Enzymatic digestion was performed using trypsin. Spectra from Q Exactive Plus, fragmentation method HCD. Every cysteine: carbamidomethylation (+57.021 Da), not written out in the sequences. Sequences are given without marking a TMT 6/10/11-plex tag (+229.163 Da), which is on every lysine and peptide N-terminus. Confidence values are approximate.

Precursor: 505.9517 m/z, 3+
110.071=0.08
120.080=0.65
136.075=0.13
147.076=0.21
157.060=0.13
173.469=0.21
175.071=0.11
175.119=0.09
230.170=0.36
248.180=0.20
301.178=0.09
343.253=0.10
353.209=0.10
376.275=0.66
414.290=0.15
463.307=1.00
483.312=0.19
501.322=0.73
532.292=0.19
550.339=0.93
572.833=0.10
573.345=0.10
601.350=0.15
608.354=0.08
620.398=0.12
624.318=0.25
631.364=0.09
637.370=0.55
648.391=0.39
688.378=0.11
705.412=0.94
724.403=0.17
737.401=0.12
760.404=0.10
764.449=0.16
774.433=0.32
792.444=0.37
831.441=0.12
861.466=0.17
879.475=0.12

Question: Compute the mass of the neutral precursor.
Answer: 1514.833 Da, obtained as 3 × (m/z − 1.00728).

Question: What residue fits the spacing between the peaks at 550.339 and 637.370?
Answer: The gap equals 87.031 and corresponds to serine (S), which has a residue mass of 87.032.

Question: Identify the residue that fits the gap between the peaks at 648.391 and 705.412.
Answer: gap=57.021; residue=glycine (G); residue mass=57.021

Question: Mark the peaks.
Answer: {"463.31": "y_2", "705.41": "b_5", "550.34": "y_3", "501.32": "b_3", "376.28": "y_1", "120.08": "Imm-F", "637.37": "y_4", "648.39": "b_4", "792.44": "b_6", "230.17": "tag ion", "774.43": "b_6-H2O", "147.08": "internal SS-CO", "483.31": "b_3-H2O", "724.40": "y_5", "861.47": "b_7-H2O", "764.45": "a_6", "414.29": "b_2", "157.06": "internal SS-H2O", "620.40": "a_4", "879.48": "b_7", "175.07": "internal SS", "343.25": "b_1"}

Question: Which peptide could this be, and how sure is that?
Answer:
* LASFGSSSSSK (very high, 99%)

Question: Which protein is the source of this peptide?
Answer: Zinc finger domain-containing protein (CTHT_0036810, G0S7M0, Chaetomium thermophilum), residues 182 to 192.

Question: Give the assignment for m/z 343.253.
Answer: The peak at m/z 343.253 comes from b_1, that is, the first residue (L), charge 1+.